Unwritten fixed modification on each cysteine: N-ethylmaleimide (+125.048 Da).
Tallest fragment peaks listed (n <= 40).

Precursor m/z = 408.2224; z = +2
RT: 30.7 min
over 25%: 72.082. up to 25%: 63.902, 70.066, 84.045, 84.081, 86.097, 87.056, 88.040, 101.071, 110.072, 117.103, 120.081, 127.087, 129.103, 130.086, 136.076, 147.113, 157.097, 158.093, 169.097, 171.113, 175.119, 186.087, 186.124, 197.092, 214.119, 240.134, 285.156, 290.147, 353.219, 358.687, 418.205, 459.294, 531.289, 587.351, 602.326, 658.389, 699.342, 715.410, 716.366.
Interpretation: VNALQDR [99%]
PTMs: none; Molecular formula: C33H58N12O12; Monoisotopic mass: 814.4297 Da; Error: +0.7 ppm; Bond coverage: 6 of 6; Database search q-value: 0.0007
Interpreted peaks:
| m/z | ion |
|---|---|
| 72.082 | immonium V |
| 84.045 | immonium Q-17 |
| 86.097 | immonium L/I |
| 87.056 | immonium N |
| 88.040 | immonium D |
| 101.071 | immonium Q |
| 158.093 | y1-17 |
| 175.119 | y1 |
| 186.087 | int NA |
| 186.124 | a2 |
| 197.092 | b2-17 |
| 214.119 | b2 |
| 285.156 | b3 |
| 290.147 | y2 |
| 358.687 | y6^2 |
| 418.205 | y3 |
| 531.289 | y4 |
| 602.326 | y5 |
| 699.342 | y6-17 |
| 716.366 | y6 |
Apparently also in the isolation window: VGAQLQAK, charge 2, m/z 407.74; its peaks: y1 147.113, b2 157.097, y4 459.294, y5 587.351, y6 658.389, y7 715.410

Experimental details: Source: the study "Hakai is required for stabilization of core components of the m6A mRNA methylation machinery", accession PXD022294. This sample is of Drosophila melanogaster origin. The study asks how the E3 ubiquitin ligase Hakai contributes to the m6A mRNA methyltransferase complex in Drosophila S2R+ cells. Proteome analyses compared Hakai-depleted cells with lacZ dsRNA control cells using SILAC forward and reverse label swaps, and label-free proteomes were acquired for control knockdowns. Sample conditions: strain: S2R+; material: cells; genotype: control knockdown (lacZ dsRNA). enzyme=trypsin. Peptides were fragmented with HCD and the spectra were recorded on Q Exactive Plus.